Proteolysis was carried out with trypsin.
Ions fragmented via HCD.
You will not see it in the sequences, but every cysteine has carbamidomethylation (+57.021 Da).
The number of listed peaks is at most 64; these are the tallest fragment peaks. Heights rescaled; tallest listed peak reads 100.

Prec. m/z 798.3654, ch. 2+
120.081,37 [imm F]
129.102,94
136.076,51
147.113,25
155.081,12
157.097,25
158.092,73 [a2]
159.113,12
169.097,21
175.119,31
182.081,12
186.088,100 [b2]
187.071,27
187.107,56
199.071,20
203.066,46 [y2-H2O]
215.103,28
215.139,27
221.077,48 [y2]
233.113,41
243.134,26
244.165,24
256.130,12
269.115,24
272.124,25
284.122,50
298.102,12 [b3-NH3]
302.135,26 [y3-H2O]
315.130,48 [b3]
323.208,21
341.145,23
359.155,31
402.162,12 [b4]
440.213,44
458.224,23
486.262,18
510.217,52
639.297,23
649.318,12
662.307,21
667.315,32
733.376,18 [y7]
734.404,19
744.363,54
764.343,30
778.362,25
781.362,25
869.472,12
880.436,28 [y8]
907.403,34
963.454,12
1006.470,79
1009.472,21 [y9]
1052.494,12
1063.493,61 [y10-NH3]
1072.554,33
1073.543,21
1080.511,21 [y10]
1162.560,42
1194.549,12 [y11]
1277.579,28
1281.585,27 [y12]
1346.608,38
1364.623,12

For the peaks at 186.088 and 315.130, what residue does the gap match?
Peak-to-peak difference 129.042; matches glutamate (E), residue mass 129.043.

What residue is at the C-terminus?
Serine, written S.

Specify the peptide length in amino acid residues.
The peptide is 15 residues long.

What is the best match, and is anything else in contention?
NAESNAEFKGLDVDS (confidence 0.99)

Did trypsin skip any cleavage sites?
1: after K9.

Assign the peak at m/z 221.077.
At m/z 221.077: y2, corresponding to the last 2 residues (DS), charge 1+.

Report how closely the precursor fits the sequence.
A theoretical m/z of 798.3628 puts the error at +3.2 ppm.